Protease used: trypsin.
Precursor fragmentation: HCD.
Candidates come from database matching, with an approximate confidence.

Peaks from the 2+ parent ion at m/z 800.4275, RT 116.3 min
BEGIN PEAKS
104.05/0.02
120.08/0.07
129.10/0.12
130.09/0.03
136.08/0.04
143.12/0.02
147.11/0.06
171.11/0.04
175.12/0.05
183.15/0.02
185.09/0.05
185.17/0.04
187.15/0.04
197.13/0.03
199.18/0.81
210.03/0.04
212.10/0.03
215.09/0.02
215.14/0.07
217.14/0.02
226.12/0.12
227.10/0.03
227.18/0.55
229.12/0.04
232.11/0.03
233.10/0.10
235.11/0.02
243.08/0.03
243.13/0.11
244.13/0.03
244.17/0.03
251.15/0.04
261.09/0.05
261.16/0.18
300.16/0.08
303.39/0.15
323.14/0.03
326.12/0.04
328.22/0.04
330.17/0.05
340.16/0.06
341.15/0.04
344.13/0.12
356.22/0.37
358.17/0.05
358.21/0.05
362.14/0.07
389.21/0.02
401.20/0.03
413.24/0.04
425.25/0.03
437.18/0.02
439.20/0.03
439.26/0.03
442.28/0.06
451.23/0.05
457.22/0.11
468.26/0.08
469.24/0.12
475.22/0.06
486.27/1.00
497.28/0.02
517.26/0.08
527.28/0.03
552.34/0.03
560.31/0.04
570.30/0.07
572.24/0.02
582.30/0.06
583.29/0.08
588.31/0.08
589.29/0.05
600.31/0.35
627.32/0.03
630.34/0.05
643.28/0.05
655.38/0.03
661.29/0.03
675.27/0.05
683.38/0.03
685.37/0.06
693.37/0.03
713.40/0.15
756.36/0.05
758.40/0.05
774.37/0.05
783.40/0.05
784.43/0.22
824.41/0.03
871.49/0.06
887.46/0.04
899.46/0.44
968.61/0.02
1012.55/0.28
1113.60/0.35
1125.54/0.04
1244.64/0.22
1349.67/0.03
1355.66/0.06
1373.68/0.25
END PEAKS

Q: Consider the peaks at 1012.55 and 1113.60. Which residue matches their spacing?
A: A difference of 101.05 is observed; it matches threonine (T), residue mass 101.05.

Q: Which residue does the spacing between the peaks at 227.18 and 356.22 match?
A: A difference of 129.04 is observed; it matches glutamate (E), residue mass 129.04.

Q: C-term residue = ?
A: K = lysine.

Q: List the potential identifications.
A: IIEMTLDALNPQNK, very strong, 99%

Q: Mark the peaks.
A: 104.05: M immonium, 129.10: y1-H2O, 130.09: y1-NH3, 147.11: y1, 187.15: internal-TL-CO, 197.13: internal-TL-H2O, 199.18: a2, 212.10: internal-NP, 215.09: internal-MT-H2O, 215.14: internal-TL, 226.12: internal-PQ, 227.18: b2, 229.12: internal-LD, 233.10: internal-MT, 243.08: internal-EM-H2O, 243.13: internal-IE, 244.13: y2-NH3, 261.09: internal-EM, 261.16: y2, 300.16: internal-LDA, 328.22: a3, 330.17: internal-TLD, 340.16: internal-NPQ, 344.13: internal-EMT-H2O, 356.22: b3, 362.14: internal-EMT, 389.21: y3, 401.20: internal-TLDA, 413.24: internal-LDAL, 468.26: y4-H2O, 475.22: internal-IEMT, 486.27: y4, 560.31: a5, 570.30: b5-H2O, 583.29: y5-NH3, 588.31: b5, 600.31: y5, 683.38: b6-H2O, 713.40: y6, 784.43: y7, 887.46: b8, 899.46: y8, 1012.55: y9, 1113.60: y10, 1244.64: y11, 1355.66: y12-H2O, 1373.68: y12